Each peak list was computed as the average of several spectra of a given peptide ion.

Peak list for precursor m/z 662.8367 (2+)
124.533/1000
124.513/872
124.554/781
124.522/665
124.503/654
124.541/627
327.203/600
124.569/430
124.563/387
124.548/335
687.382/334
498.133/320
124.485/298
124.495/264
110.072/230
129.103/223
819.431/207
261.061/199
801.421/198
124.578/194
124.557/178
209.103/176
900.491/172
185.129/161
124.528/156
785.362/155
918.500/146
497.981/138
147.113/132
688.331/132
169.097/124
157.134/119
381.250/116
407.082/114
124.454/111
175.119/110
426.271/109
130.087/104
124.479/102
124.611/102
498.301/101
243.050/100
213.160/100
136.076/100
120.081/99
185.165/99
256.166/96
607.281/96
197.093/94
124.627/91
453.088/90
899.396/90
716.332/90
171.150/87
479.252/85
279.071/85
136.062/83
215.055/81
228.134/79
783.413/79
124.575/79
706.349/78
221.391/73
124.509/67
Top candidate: IAAANVPAFVS[+79.9663]GK 75%; IAAAVNPAFVS[+79.9663]GK 25%
Peak assignments, taking the likeliest candidate:
| m/z | ion |
|---|---|
| 120.081 | immonium F |
| 129.103 | y1-18 |
| 130.087 | y1-17 |
| 147.113 | y1 |
| 157.134 | a2 |
| 185.129 | b2 |
| 256.166 | b3 |
| 327.203 | b4 |
| 687.382 | y7-98 |
| 785.362 | y7 |
| 900.491 | y9-98 |

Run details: The sample under study is from Escherichia coli. Fragmented using HCD.